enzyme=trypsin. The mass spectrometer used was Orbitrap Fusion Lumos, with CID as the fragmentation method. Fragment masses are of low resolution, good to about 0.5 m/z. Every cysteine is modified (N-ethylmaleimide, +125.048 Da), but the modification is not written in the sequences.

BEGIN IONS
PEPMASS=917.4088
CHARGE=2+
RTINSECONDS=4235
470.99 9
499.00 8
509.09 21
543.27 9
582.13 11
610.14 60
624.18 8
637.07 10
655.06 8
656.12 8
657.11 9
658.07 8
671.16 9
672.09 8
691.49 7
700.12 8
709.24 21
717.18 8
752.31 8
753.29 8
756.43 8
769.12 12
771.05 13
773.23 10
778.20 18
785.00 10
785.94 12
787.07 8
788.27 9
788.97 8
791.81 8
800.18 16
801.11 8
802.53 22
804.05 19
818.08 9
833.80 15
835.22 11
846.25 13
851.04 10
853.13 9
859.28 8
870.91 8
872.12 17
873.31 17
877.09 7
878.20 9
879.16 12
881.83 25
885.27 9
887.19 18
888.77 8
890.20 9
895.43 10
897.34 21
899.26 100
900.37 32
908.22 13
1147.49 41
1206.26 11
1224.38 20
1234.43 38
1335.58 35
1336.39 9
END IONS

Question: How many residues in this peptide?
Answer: Number of residues: 15.

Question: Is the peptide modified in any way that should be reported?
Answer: None.

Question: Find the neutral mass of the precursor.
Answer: Computed: 1832.803 Da. Method: (m/z − 1.00728) × 2.

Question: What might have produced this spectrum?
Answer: YDGYTSCPLVTGYNR [99%]

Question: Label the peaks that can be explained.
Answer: a4 at 470.99; b4 at 499.00; y4 at 509.09; b5-18 at 582.13; y5 at 610.14; y6 at 709.24; y13^2 at 778.20; a7 at 887.19; precursor-18^2 at 908.22; y9 at 1147.49; b10 at 1224.38; y10 at 1234.43; y11 at 1335.58; y11 iso1 at 1336.39